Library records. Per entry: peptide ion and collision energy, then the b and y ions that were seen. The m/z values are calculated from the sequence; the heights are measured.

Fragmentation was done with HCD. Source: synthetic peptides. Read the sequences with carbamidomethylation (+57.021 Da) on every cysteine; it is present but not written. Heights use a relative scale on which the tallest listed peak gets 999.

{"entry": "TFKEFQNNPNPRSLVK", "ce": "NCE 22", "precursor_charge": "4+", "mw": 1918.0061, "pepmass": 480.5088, "peaks": [[147.113,63,"y1+"],[246.181,9,"y2+"],[249.123,130,"b2+"],[304.187,63,"y8+++"],[327.168,16,"b5++"],[342.201,14,"y9+++"],[350.229,18,"y6++"],[380.216,21,"y10+++"],[391.198,105,"b6++"],[407.251,16,"y7++"],[422.902,15,"y11+++"],[448.219,62,"b7++"],[455.777,999,"y8++"],[471.925,24,"y12+++"],[505.241,97,"b8++"],[506.261,44,"b4+"],[512.799,302,"y9++"],[557.637,810,"y14+++"],[569.820,587,"y10++"],[606.660,428,"y15+++"],[633.849,39,"y11++"],[653.329,34,"b5+"],[699.451,28,"y6+"],[707.383,16,"y12++"],[771.905,37,"y13++"],[781.388,46,"b6+"],[837.423,14,"b14++"],[895.431,27,"b7+"],[910.547,11,"y8+"],[1009.474,6,"b8+"]]}

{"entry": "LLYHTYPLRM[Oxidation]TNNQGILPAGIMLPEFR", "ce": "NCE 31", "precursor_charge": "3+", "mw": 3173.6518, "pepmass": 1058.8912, "peaks": [[175.119,102,"y1+"],[226.119,58,"y3++"],[227.175,154,"b2+"],[322.187,163,"y2+"],[390.239,27,"b3+"],[527.298,128,"b4+"],[548.283,184,"y4+"],[565.805,138,"y10++"],[622.347,88,"y11++"],[628.345,143,"b5+"],[661.367,67,"y5+"],[760.390,20,"b12++"],[791.409,110,"b6+"],[792.407,181,"y6+"],[817.411,63,"b13++"],[881.441,76,"b14++"],[905.491,28,"y7+"],[909.951,208,"b15++"],[962.513,169,"y8+"],[966.493,158,"b16++"],[1023.035,126,"b17++"],[1033.550,104,"y9+"],[1130.603,999,"y10+"],[1192.632,93,"y21++"],[1243.687,272,"y11+"],[1324.688,38,"y23++"],[1413.792,75,"y13+"],[1519.773,27,"b12+"]]}

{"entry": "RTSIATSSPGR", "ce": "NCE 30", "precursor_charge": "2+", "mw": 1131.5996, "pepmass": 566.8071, "peaks": [[175.119,717,"y1+"],[258.156,75,"b2+"],[329.193,232,"y3+"],[416.225,87,"y4+"],[458.272,95,"b4+"],[503.257,108,"y5+"],[529.309,147,"b5+"],[604.305,242,"y6+"],[630.357,169,"b6+"],[675.342,242,"y7+"],[717.389,134,"b7+"],[788.426,161,"y8+"],[804.421,999,"b8+"],[875.458,229,"y9+"],[958.495,421,"b10+"],[976.506,769,"y10+"]]}

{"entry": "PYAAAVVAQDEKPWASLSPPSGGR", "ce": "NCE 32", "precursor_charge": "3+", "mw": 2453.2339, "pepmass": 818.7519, "peaks": [[175.119,170,"y1+"],[261.123,702,"b2+"],[285.653,41,"y6++"],[289.162,34,"y3+"],[332.160,807,"b3+"],[376.194,31,"y4+"],[403.198,427,"b4+"],[473.247,93,"y5+"],[474.235,529,"b5+"],[570.299,795,"y6+"],[573.303,416,"b6+"],[606.312,96,"y12++"],[657.331,464,"y7+"],[670.359,117,"y13++"],[672.372,141,"b7+"],[734.881,66,"y14++"],[770.416,176,"y8+"],[856.424,65,"y16++"],[857.448,372,"y9+"],[891.942,197,"y17++"],[928.485,301,"y10+"],[941.476,314,"y18++"],[942.978,56,"b18++"],[991.010,177,"y19++"],[991.505,175,"b19++"],[1026.529,177,"y20++"],[1062.048,185,"y21++"],[1097.566,219,"y22++"],[1114.564,136,"y11+"],[1115.537,90,"b11+"],[1179.098,75,"y23++"],[1211.617,999,"y12+"],[1339.712,77,"y13+"],[1468.754,68,"y14+"],[1583.781,69,"y15+"],[1711.840,46,"y16+"],[1782.877,55,"y17+"]]}

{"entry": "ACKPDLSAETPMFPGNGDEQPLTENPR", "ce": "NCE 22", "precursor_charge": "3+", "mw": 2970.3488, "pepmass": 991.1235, "peaks": [[175.119,18,"y1+"],[232.075,36,"b2+"],[272.172,80,"y2+"],[360.170,23,"b3+"],[386.215,101,"y3+"],[413.725,99,"y7++"],[477.754,16,"y8++"],[486.726,6,"b9++"],[515.257,52,"y4+"],[537.250,28,"b10++"],[572.250,11,"b5+"],[585.777,24,"b11++"],[616.305,121,"y5+"],[628.299,14,"y11++"],[651.297,85,"b12++"],[685.321,58,"y12++"],[685.334,58,"b6+"],[724.831,144,"b13++"],[729.389,20,"y6+"],[762.358,999,"y14++"],[772.366,32,"b7+"],[773.357,23,"b14++"],[801.868,7,"b15++"],[826.442,443,"y7+"],[835.892,232,"y15++"],[843.403,31,"b8+"],[858.890,26,"b16++"],[887.400,11,"b17++"],[944.914,16,"b18++"],[949.939,235,"y17++"],[954.500,67,"y8+"],[972.445,76,"b9+"],[1000.463,47,"y18++"],[1009.435,27,"b19++"],[1073.493,267,"b10+"],[1083.543,43,"y9+"],[1170.546,10,"b11+"],[1178.533,12,"b22++"],[1198.570,29,"y10+"],[1200.560,10,"y22++"],[1255.591,70,"y11+"],[1301.586,98,"b12+"],[1369.634,20,"y12+"],[1370.648,15,"y25++"],[1426.656,40,"y13+"],[1448.655,245,"b13+"],[1450.663,131,"y26++"],[1523.708,236,"y14+"],[1670.777,13,"y15+"]]}

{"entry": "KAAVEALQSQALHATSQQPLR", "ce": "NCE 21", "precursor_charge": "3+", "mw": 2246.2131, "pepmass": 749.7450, "peaks": [[175.119,139,"y1+"],[200.139,206,"b2+"],[370.245,286,"b4+"],[385.256,217,"y3+"],[499.287,155,"b5+"],[519.278,478,"y9++"],[549.301,175,"b11++"],[674.373,692,"b13++"],[675.368,169,"y12++"],[683.409,140,"b7+"],[709.891,457,"b14++"],[728.405,165,"y6+"],[782.913,283,"y14++"],[829.453,396,"y7+"],[839.455,205,"y15++"],[874.974,541,"y16++"],[900.490,432,"y8+"],[931.990,364,"b18++"],[939.495,565,"y17++"],[989.029,243,"y18++"],[1024.548,664,"y19++"],[1037.549,475,"y9+"],[1060.066,999,"y20++"],[1210.679,190,"b12+"]]}

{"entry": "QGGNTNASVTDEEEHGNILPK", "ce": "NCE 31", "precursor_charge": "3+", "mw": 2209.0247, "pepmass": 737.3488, "peaks": [[147.113,187,"y1+"],[186.087,88,"b2+"],[244.166,999,"y2+"],[357.152,50,"b4+"],[357.250,101,"y3+"],[389.732,45,"y7++"],[518.775,34,"y9++"],[583.296,39,"y10++"],[640.810,55,"y11++"],[641.398,118,"y6+"],[691.333,185,"y12++"],[740.868,75,"y13++"],[778.457,103,"y7+"],[784.384,145,"y14++"],[819.902,165,"y15++"],[907.500,66,"y8+"],[927.447,67,"y17++"],[1036.542,42,"y9+"],[1165.585,39,"y10+"],[1280.612,44,"y11+"],[1381.659,125,"y12+"],[1567.760,42,"y14+"]]}

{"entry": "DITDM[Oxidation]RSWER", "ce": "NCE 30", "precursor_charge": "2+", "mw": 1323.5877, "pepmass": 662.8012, "peaks": [[175.119,573,"y1+"],[229.118,192,"b2+"],[304.162,31,"y2+"],[330.166,28,"b3+"],[367.191,28,"y5++"],[440.708,999,"y6++"],[490.241,34,"y3+"],[498.222,57,"y7++"],[548.746,28,"y8++"],[577.273,154,"y4+"],[605.288,906,"y9++"],[748.329,24,"b6+"],[1021.441,23,"b8+"],[1150.483,150,"b9+"]]}

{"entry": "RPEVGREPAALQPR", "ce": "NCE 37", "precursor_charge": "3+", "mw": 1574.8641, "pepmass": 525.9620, "peaks": [[175.119,169,"y1+"],[192.106,29,"b3++"],[254.161,118,"b2+"],[257.161,17,"y4++"],[272.172,204,"y2+"],[348.201,381,"b6++"],[376.724,99,"y7++"],[383.204,188,"b3+"],[400.230,96,"y3+"],[412.722,230,"b7++"],[461.249,9,"b8++"],[482.272,102,"b4+"],[496.767,60,"b9++"],[513.314,186,"y4+"],[519.296,35,"y9++"],[532.286,360,"b10++"],[539.294,139,"b5+"],[547.807,54,"y10++"],[584.352,360,"y5+"],[588.828,286,"b11++"],[597.341,443,"y11++"],[652.857,355,"b12++"],[655.389,262,"y6+"],[661.862,213,"y12++"],[695.395,11,"b6+"],[701.383,57,"b13++"],[710.389,999,"y13++"],[752.441,728,"y7+"],[881.484,128,"y8+"],[1176.648,26,"b11+"]]}

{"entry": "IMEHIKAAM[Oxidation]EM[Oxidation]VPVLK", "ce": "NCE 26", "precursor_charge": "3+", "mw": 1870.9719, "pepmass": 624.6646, "peaks": [[147.113,109,"y1+"],[245.132,63,"b2+"],[260.197,74,"y2+"],[374.174,22,"b3+"],[456.318,51,"y4+"],[511.233,15,"b4+"],[555.386,17,"y5+"],[624.838,999,"y11++"],[681.380,60,"y12++"],[708.838,125,"b12++"],[749.910,159,"y13++"],[757.364,47,"b13++"],[806.898,110,"b14++"],[814.431,262,"y14++"],[831.464,54,"y7+"],[863.440,46,"b15++"],[879.951,82,"y15++"],[1120.574,22,"y10+"]]}

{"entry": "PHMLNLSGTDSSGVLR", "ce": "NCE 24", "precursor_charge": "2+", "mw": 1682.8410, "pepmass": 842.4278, "peaks": [[175.119,132,"y1+"],[235.119,999,"b2+"],[366.159,200,"b3+"],[593.286,197,"b5+"],[706.370,183,"b6+"],[793.901,553,"y15++"],[891.453,424,"y9+"],[978.485,587,"y10+"],[1091.569,225,"y11+"],[1205.612,461,"y12+"],[1318.696,245,"y13+"],[1449.737,418,"y14+"]]}

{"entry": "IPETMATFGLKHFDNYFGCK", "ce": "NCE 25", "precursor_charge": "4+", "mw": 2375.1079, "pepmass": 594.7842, "peaks": [[147.113,32,"y1+"],[211.144,86,"b2+"],[337.652,17,"y5++"],[340.187,14,"b3+"],[364.165,74,"y3+"],[394.673,18,"y6++"],[511.233,142,"y4+"],[525.721,16,"y8++"],[530.266,17,"b14+++"],[544.926,38,"y13+++"],[568.280,49,"b15+++"],[572.275,19,"b5+"],[578.608,40,"y14+++"],[602.287,26,"y15+++"],[643.312,40,"b6+"],[645.968,31,"y16+++"],[658.298,28,"y10++"],[663.847,15,"b12++"],[674.297,61,"y5+"],[679.650,48,"y17+++"],[714.840,19,"y11++"],[722.664,195,"y18+++"],[737.382,17,"b13++"],[743.351,209,"y12++"],[744.360,107,"b7+"],[755.015,999,"y19+++"],[788.340,67,"y6+"],[816.885,151,"y13++"],[867.409,65,"y14++"],[902.927,59,"y15++"],[948.450,22,"b9+"],[968.448,35,"y16++"],[1018.971,88,"y17++"],[1050.435,18,"y8+"],[1083.493,34,"y18++"],[1187.494,20,"y9+"]]}